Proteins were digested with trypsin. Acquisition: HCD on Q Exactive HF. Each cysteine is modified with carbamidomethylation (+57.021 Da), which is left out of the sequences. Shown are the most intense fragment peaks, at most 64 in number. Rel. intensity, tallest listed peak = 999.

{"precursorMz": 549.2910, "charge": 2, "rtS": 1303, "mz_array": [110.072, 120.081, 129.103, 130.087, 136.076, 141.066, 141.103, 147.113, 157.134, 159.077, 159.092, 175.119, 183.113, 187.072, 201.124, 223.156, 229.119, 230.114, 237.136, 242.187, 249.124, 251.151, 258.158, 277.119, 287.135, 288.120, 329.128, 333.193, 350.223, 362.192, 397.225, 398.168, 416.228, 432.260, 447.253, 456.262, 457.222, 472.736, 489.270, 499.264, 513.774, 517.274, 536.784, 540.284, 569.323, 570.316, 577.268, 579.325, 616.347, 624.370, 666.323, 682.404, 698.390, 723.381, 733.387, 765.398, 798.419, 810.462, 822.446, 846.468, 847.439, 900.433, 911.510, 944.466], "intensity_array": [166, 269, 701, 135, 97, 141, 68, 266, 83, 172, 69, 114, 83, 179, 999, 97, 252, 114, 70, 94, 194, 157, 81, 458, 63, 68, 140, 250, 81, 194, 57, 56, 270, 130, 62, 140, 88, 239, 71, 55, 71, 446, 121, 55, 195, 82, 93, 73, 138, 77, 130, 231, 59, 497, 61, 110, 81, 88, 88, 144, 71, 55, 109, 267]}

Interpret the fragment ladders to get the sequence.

The precursor sits at m/z 549.2910 with charge 2+, so the neutral mass is 1096.567 Da.

y ladder as read from the C-terminus, with water plus a proton (19.018) as the base:
y1 147.113: +128.095 = K
y2 333.193: +186.080 = W
y3 432.260: +99.067 = V
y4 569.323: +137.063 = H
y5 682.404: +113.081 = L/I
y6 810.462: +128.058 = Q
y7 911.510: +101.048 = T
From the end of the y ladder to the whole peptide (MH+): 186.06 = tentatively W, or A + D, or E + G, order unknown

b ladder from the N-terminus, baseline proton = 1.007:
b? 187.072: +186.065 = tentatively W, or A + D, or E + G, order unknown
b? 288.120: +101.048 = T
b? 666.323: +378.203 = an unread stretch
Going from the last b ion to the whole peptide (MH+ minus water): 413.24 = an unread stretch

Together the steps give (186.065 Da)TQLHVWK, with each open stretch written as its mass. Read L as L or I.

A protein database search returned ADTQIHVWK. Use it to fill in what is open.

186.065: AD, 186.064 by calculation
The peptide's calculated mass is 1096.567 Da.

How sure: 99%
Labelled peaks: [(147.113, "y1 +K"), (333.193, "y2 +W"), (432.260, "y3 +V"), (569.323, "y4 +H"), (682.404, "y5 +I"), (810.462, "y6 +Q"), (911.510, "y7 +T"), (456.262, "y7^2+"), (513.774, "y8^2+ +D"), (187.072, "b2 +AD"), (288.120, "b3 +T"), (666.323, "b6 +QIH"), (129.103, "y1-H2O"), (130.087, "y1-NH3"), (397.225, "y6-NH3^2+"), (447.253, "y7-H2O^2+"), (398.168, "b4-H2O"), (159.077, "a2"), (540.284, "parent-H2O^2+"), (110.072, "imm. H"), (159.092, "imm. W")]